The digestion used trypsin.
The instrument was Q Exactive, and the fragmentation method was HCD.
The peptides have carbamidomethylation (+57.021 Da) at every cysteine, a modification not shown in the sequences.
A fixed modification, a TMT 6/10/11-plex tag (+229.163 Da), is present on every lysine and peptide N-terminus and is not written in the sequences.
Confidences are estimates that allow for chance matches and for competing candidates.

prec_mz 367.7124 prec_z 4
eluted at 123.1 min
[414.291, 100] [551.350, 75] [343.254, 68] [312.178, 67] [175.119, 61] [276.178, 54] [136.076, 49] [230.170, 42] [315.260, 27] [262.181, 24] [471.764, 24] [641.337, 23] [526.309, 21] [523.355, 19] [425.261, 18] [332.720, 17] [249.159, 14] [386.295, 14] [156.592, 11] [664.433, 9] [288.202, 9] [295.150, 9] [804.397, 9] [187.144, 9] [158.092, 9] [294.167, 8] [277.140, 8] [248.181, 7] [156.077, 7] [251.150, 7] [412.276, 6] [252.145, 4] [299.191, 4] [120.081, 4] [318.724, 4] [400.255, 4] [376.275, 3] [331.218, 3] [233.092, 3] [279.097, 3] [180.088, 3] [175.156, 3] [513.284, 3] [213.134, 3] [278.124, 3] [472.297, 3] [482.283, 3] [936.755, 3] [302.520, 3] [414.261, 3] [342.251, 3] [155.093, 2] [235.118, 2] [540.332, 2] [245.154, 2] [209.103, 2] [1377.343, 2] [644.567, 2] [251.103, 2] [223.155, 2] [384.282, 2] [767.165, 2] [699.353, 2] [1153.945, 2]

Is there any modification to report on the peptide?
The answer is no.

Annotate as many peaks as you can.
Y immonium	136.076
y2²⁺	156.592
y1-NH3	158.092
y1	175.119
internal AH	209.103
y3²⁺	213.134
internal HL-CO	223.155
whole tag	230.170
internal YD-CO	251.103
internal HL	251.150
b3²⁺	276.178
internal YD	279.097
y2-H2O	294.167
y2-NH3	295.150
y2	312.178
a1	315.260
b4²⁺	332.720
b1	343.254
a2	386.295
b2	414.291
y3	425.261
b6²⁺	471.764
b7-H2O²⁺	513.284
a3	523.355
y4	526.309
b3	551.350
y5	641.337
b4	664.433
y6	804.397

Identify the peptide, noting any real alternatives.
1) LAHLYDTLHR (prob. 99%)

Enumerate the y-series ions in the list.
y1, y2, y3, y4, y5 and y6.